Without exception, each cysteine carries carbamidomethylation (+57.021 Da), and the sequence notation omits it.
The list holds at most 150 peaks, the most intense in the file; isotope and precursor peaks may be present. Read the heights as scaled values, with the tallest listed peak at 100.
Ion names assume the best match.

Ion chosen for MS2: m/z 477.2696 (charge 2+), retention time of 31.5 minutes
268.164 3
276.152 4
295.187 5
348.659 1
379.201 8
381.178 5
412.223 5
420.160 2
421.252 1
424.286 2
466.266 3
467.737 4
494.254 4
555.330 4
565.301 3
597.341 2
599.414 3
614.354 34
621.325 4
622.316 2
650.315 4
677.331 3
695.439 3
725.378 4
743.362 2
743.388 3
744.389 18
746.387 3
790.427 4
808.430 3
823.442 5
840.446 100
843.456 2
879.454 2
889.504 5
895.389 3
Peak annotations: 276.152 y2, 614.354 y6, 743.388 y7, 840.446 y8, 494.254 b5, 725.378 y7-H2O, 379.201 b4-H2O, 466.266 a5, 268.164 internal GPL
Proposed peptide: IPEGPLAEK [99%]
PTMs: none | Theoretical neutral mass: 952.5229 Da | Share of listed intensity explained: 62% | Bond coverage: 5 of 8 | Protein match: succinate dehydrogenase (SAMN05444388_104260, A0A1M5MQF8) | Protein positions: 6-14 | Order taken from the database: G4-P5, L6-A7, E8-K9

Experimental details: The sample was sourced from Flavobacterium johnsoniae. Sample conditions: medium: CYE medium. Proteolysis: trypsin. The data come from timsTOF Pro.